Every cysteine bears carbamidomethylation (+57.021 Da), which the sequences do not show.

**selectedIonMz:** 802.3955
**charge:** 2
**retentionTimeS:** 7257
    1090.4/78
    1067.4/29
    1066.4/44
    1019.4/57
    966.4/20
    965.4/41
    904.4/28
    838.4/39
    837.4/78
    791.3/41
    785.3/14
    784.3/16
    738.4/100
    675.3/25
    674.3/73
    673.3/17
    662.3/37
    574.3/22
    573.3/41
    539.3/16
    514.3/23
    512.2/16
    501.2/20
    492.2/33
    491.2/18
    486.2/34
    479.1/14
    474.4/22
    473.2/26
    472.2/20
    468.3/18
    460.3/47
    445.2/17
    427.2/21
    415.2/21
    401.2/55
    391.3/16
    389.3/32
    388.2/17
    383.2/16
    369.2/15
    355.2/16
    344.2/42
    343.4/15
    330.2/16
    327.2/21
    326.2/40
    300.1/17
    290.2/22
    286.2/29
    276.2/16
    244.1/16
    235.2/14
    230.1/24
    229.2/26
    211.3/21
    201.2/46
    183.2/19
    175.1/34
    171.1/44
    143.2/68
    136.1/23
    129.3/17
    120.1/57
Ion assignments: 276.2 y2 +EK, 391.3 y3 +D, 492.2 y4 +T, 662.3 y6 +GL, 791.3 y7 +E, 904.4 y8 +I, 1019.4 y9 +D, 1090.4 y10 +A, 171.1 b2 +GI, 286.2 b3 +D, 401.2 b4 +D, 514.3 b5 +L, 383.2 b4-H2O, 143.2 a2, 486.2 a5
Best hit: GIDDLADIEGLTDEK [highly likely, 90%]
Chemical formula: C67H110N16O29 | Mass error: +8.7 ppm | Intensity explained: 29% | Bonds covered: 11 of 14 | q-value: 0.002 | Neutral mass: 1602.776 Da | Termini: one end was not made by the enzyme

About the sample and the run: Species sampled: Salmonella phage SPN3US. Sample details: material: cells; medium: M9CA medium with glucose. Enzymatic digestion was performed using trypsin. Acquisition instrument: Orbitrap Fusion Lumos. Low-resolution MS/MS; allow 0.5 m/z on fragment masses.